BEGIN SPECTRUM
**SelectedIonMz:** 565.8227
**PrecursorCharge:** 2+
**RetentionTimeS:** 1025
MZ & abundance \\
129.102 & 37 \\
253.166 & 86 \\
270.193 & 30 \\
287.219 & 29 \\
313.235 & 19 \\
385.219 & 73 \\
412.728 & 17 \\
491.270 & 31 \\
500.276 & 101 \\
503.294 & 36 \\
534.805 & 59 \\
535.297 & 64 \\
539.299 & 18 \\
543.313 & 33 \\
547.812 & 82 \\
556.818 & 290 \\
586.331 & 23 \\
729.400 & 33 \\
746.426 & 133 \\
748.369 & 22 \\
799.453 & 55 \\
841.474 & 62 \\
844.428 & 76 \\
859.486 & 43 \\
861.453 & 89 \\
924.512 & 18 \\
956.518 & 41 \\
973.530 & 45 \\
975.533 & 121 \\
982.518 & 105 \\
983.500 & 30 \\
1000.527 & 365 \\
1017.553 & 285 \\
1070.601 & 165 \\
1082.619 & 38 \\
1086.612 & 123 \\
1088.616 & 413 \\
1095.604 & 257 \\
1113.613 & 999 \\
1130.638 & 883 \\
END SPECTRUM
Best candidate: IRDSRGRTGL 0.99
PTMs: none
Calculated monoisotopic mass: 1129.6316 Da
Error: -0.7 ppm
Explained intensity: 50%
Cleavages seen: 6 of 9
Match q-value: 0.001
Source protein: Ankyrin repeat domain-containing protein 46 (ANKRD46, Q86W74)
Neutral mass: 1129.631 Da
Order not fixed by the main ion series: S4-R5, G6-R7, T8-G9
Marked peaks:
253.166 → b2-NH3
270.193 → b2
385.219 → b3
412.728 → b7-NH3++
491.270 → b9-H2O++
500.276 → b9++
503.294 → y5
556.818 → prec-H2O++
729.400 → y7-NH3
746.426 → y7
841.474 → b7
844.428 → y8-NH3
861.453 → y8
924.512 → b8-H2O
982.518 → b9-NH3
1000.527 → y9-NH3
1017.553 → y9
1130.638 → prec

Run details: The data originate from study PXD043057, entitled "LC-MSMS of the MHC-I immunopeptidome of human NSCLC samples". The sample was sourced from Homo sapiens. Conditions of this sample: material: lung tumor tissue; clinical group: non-small cell lung carcinoma; extract: MHC class I immunoprecipitation (W6/32), eluted peptides. The workflow contained no protease digestion step. Measurements were performed with orbitrap as the instrument.